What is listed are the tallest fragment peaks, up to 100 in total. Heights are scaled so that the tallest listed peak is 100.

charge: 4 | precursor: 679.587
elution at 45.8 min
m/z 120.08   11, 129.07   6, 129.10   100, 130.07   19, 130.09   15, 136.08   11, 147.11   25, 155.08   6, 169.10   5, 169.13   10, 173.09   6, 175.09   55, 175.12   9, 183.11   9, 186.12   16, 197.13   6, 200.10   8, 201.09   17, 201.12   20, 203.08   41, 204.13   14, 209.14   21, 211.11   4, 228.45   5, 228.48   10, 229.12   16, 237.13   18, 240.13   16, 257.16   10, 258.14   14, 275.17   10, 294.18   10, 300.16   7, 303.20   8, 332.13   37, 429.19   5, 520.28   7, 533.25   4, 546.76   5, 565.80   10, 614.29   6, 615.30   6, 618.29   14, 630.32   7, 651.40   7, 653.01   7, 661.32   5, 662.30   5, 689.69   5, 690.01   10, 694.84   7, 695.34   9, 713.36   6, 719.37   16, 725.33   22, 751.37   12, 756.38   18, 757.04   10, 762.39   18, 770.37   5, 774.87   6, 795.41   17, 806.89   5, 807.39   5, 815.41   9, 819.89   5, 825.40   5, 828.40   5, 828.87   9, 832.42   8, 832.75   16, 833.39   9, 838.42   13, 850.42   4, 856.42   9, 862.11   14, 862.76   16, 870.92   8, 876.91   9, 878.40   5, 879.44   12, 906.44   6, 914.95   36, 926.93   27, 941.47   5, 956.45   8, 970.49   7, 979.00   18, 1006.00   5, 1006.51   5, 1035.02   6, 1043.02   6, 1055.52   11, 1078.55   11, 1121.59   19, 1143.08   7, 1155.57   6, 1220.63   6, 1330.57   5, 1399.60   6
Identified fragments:
| m/z | ion |
|---|---|
| 147.11 | y1 +K |
| 275.17 | y2 +Q |
| 533.25 | y4 +EE |
| 662.30 | y5 +E |
| 565.80 | y9(2+) |
| 630.32 | y10(2+) +E |
| 694.84 | y11(2+) +E |
| 751.37 | y12(2+) +L |
| 815.41 | y13(2+) +Q |
| 879.44 | y14(2+) +Q |
| 914.95 | y15(2+) +A |
| 979.00 | y16(2+) +K |
| 653.01 | y16(3+) |
| 1043.02 | y17(2+) +Q |
| 1078.55 | y18(2+) +A |
| 719.37 | y18(3+) |
| 1143.08 | y19(2+) +E |
| 762.39 | y19(3+) |
| 795.41 | y20(3+) +V |
| 838.42 | y21(3+) +E |
| 862.11 | y22(3+) +A |
| 203.08 | b2 +MA |
| 332.13 | b3 +E |
| 129.10 | y1-H2O |
| 130.09 | y1-NH3 |
| 257.16 | y2-H2O |
| 258.14 | y2-NH3 |
| 806.89 | y13-NH3(2+) |
| 870.92 | y14-NH3(2+) |
| 906.44 | y15-NH3(2+) |
| 970.49 | y16-NH3(2+) |
| 819.89 | b15-H2O(2+) |
| 175.09 | a2 |
| 300.16 | internal AEV |
| 695.34 | y11(2+) isotope |
| 807.39 | y13-NH3(2+) isotope |
First choice: MAEVEAQKAQQLEEARLQEEEQK (prob. 99%)
PTMs: none
From protein: Targeting protein for Xklp2 (TPX2, Q9ULW0)
Protein positions: 678-700
Precursor neutral mass: 2714.319 Da
Order taken from the database: A15-Q18
Apparently also in the isolation window: HVDYVVDQVVGK [z=2] - y2 204.13, b2 237.13, y3 303.20, b5 614.29, b8 956.45, b9 1055.52, y10 1121.59

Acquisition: The sample originates from Homo sapiens. Sample details: strain: HEK-293T; material: nuclear extract; extract: mNeonGreen-Trap immunoprecipitation. Digestion of the proteins employed trypsin. The spectra come from Orbitrap Exploris 480, and fragmentation was by HCD.